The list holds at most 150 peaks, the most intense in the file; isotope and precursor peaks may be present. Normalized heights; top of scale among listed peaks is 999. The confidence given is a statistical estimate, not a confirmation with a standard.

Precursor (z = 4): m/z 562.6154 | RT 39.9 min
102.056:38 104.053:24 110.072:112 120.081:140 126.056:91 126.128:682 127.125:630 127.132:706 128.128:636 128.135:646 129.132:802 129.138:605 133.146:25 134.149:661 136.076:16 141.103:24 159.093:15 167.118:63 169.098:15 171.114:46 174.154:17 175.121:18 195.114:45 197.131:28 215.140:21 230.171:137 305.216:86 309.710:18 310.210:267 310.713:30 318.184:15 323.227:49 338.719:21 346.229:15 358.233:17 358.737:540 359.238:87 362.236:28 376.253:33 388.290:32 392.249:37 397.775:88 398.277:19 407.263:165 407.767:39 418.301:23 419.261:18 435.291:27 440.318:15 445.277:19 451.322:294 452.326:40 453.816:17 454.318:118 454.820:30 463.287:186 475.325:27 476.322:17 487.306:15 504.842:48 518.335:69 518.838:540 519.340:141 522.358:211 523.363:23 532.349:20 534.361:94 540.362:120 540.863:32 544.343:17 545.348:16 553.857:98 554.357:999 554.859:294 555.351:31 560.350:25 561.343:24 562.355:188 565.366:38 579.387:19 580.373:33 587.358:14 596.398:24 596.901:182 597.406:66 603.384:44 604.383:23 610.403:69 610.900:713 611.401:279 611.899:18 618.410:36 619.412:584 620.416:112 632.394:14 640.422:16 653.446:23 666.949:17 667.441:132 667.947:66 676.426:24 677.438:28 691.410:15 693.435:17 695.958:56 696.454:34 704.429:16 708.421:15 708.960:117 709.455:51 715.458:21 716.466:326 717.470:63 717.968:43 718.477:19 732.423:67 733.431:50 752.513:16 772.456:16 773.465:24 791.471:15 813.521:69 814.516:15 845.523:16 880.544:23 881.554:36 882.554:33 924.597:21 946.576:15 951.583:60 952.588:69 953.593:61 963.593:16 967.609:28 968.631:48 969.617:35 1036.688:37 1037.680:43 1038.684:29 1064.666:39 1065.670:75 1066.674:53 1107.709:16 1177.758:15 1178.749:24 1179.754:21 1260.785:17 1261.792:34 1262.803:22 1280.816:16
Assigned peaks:
* 102.056 = immonium E
* 126.128 = reporter
* 127.125 = reporter
* 127.132 = reporter
* 128.128 = reporter
* 128.135 = reporter
* 129.132 = reporter
* 129.138 = reporter
* 133.146 = reporter
* 134.149 = reporter
* 141.103 = internal PA-CO
* 167.118 = internal PP-CO
* 169.098 = internal PA
* 195.114 = internal PP
* 197.131 = internal IT-H2O
* 215.140 = internal IT
* 305.216 = tag ion
* 310.210 = y_3 2+
* 310.713 = y_3 2+ isotope
* 358.737 = y_4 2+
* 359.238 = y_4 2+ isotope
* 362.236 = b_1
* 397.775 = b_2 2+
* 398.277 = b_2 2+ isotope
* 407.263 = y_5 2+
* 407.767 = y_5 2+ isotope
* 451.322 = y_1
* 452.326 = y_1 isotope
* 454.318 = b_3 2+
* 454.820 = b_3 2+ isotope
* 518.838 = b_4 2+
* 519.340 = b_4 2+ isotope
* 522.358 = y_2
* 523.363 = y_2 isotope
* 554.357 = b_5 2+
* 554.859 = b_5 2+ isotope
* 610.900 = b_6 2+
* 611.401 = b_6 2+ isotope
* 611.899 = b_6 2+ 2nd isotope
* 619.412 = y_3
* 620.416 = y_3 isotope
* 667.441 = b_7 2+
* 667.947 = b_7 2+ isotope
* 708.960 = b_8-H2O 2+
* 716.466 = y_4
* 717.470 = y_4 isotope
* 718.477 = y_4 2nd isotope
* 813.521 = y_5
* 1107.709 = b_5
Best hit: [TMTpro]-GK[TMTpro]LEAIITPPPAK[TMTpro] [99%]
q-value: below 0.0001 | From protein: Core histone macro-H2A.1 (Macroh2a1, Q9QZQ8) | Residues: 122-134 | Order not shown by the fragments: none

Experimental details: Sample organism: Mus musculus. Experimental condition: material: medial prefrontal cortex. Proteins were digested with trypsin. The instrument used was Orbitrap Fusion Lumos.